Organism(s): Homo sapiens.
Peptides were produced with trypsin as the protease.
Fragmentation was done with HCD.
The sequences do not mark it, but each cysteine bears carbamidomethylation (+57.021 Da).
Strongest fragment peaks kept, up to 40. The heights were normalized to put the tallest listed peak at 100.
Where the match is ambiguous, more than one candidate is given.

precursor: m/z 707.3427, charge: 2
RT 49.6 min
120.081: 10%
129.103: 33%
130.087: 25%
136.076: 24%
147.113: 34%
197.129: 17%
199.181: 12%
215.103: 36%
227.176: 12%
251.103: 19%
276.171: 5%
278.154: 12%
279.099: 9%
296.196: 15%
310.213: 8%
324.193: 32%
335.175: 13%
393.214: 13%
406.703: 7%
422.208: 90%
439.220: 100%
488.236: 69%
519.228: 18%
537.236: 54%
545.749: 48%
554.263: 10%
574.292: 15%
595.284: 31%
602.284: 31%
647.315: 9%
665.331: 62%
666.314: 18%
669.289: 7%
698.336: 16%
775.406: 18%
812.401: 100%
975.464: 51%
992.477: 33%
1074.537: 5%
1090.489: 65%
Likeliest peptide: [Gln->pyro-Glu]-QLVDYFKDSGMK - almost certain
Modified residues: cyclisation to pyroglutamate on the N-terminus
Monoisotopic mass: 1412.6646 Da
Error: +4.4 ppm
Matched intensity: 92%
Bonds covered: 10 of 11
Taxon: Homo sapiens
Order not fixed by the main ion series: Q1-L2
Annotation: 120.08 (imm. F), 129.10 (y1-H2O), 130.09 (y1-NH3), 136.08 (imm. Y), 147.11 (y1), 197.13 (a2), 215.10 (internal VD), 251.10 (internal DY-CO), 276.17 (internal FK), 278.15 (y2), 279.10 (internal DY), 296.20 (a3), 324.19 (b3), 335.18 (y3), 406.70 (y7²⁺), 422.21 (y4), 439.22 (b4), 488.24 (y8²⁺), 519.23 (y5-H2O), 537.24 (y5), 545.75 (y9²⁺), 554.26 (internal DYFK), 574.29 (a5), 595.28 (y10²⁺), 602.28 (b5), 647.32 (y6-H2O), 665.33 (y6), 698.34 (prec-H2O²⁺), 812.40 (y7), 975.46 (y8), 992.48 (b8), 1090.49 (y9)